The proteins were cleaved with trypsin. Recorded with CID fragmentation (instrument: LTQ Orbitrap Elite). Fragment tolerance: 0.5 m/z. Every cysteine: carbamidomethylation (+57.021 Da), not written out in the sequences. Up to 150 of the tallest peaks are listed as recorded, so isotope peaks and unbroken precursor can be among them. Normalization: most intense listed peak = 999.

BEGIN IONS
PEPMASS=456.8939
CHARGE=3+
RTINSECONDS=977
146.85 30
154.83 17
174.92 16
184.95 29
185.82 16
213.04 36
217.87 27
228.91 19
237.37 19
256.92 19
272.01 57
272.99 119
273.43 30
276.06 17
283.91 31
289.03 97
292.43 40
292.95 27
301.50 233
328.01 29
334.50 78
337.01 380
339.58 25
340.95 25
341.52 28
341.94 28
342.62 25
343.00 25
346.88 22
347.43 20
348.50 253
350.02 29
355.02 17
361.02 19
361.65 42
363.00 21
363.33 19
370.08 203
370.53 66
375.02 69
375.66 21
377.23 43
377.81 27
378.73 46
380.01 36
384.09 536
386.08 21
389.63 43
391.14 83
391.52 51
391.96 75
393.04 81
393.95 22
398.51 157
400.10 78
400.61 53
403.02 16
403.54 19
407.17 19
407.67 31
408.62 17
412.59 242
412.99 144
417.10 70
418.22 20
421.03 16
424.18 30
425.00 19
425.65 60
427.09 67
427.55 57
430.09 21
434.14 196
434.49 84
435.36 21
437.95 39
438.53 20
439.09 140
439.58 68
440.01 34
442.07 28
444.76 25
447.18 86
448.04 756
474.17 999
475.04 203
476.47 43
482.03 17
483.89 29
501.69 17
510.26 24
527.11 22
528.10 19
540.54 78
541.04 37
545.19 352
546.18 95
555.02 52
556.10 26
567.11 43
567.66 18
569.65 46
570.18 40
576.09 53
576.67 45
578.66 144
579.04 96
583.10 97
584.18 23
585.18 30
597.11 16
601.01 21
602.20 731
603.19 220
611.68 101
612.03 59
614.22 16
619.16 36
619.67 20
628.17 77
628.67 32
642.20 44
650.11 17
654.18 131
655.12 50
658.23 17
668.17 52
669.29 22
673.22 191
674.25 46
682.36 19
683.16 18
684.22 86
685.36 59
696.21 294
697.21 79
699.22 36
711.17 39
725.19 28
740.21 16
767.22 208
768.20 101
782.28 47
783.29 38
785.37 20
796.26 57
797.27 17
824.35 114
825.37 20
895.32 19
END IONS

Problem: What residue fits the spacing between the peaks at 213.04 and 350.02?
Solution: With a residue mass of 137.06, histidine (H) matches the gap of 136.98.

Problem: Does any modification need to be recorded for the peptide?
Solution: None to report.

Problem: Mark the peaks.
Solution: {"213.04": "b2", "289.03": "y3", "301.50": "y7 2+", "337.01": "y8 2+", "348.50": "b6 2+", "350.02": "b3", "384.09": "b7 2+", "412.59": "b8 2+", "417.10": "y4", "418.22": "y4 13C", "439.09": "b9-H2O 2+", "448.04": "b9 2+", "474.17": "y5", "475.04": "y5 13C", "545.19": "y6", "546.18": "y6 13C", "578.66": "y12 2+", "602.20": "y7", "603.19": "y7 13C", "611.68": "b13 2+", "673.22": "y8", "674.25": "y8 13C", "696.21": "b6", "697.21": "b6 13C", "767.22": "b7", "768.20": "b7 13C", "824.35": "b8", "825.37": "b8 13C"}

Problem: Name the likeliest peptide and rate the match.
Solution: IVHCGEAGAGQAAK
Confidence: very high, 99%
Also possible: -